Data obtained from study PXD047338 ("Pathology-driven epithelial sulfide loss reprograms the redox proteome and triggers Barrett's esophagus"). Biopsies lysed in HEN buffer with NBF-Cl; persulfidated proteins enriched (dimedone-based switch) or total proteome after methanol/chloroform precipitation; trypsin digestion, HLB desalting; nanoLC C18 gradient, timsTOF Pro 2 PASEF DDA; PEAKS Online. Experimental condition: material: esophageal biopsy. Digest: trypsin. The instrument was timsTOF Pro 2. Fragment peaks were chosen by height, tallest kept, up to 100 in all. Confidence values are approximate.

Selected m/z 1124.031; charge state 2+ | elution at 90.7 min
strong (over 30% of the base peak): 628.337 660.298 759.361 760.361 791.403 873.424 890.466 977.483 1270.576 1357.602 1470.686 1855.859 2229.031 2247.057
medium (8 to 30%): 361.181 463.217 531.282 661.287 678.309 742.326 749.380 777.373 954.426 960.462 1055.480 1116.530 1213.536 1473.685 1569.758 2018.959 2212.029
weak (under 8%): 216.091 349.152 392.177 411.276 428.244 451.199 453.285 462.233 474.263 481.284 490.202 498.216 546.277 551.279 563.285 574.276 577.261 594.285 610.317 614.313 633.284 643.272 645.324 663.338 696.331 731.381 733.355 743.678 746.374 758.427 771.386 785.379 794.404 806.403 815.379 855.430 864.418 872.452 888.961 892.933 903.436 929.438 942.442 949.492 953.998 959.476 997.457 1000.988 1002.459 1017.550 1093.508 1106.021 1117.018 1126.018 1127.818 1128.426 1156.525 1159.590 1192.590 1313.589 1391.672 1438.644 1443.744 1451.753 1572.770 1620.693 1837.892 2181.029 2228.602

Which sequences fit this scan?
DLYANTVLSGGTTM[Dioxidation]YPGIADR
Match probability: 0.90
Next best: none found

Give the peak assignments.
int YAN = 349.152, y3 = 361.181, b3 = 392.177, int LYAN = 462.233, b4 = 463.217, y4 = 474.263, y5 = 531.282, b5 = 577.261, y6 = 628.337, b6-H2O = 660.298, b6-NH3 = 661.287, b6 = 678.309, a7 = 749.380, b7-H2O = 759.361, b7-NH3 = 760.361, b7 = 777.373, y15 2+ = 785.379, y7 = 791.403, b8-H2O = 872.452, b8-NH3 = 873.424, b8 = 890.466, y17 2+ = 892.933, a9 = 949.492, y8 = 954.426, b9-H2O = 959.476, b9-NH3 = 960.462, b9 = 977.483, y19-H2O 2+ = 1000.988, y9 = 1055.480, y10 = 1156.525, b12 = 1192.590, y11 = 1213.536, y12 = 1270.576, y13 = 1357.602, b14-H2O = 1438.644, y14 = 1470.686, y15 = 1569.758, y18-H2O = 1837.892, y18 = 1855.859, y19 = 2018.959, precursor = 2247.057

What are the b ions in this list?
b3, b4, b5, b6, b7, b8, b9 and b12.

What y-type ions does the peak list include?
y3, y4, y5, y6, y7, y8, y9, y10, y11, y12, y13, y14, y15, y17, y18 and y19.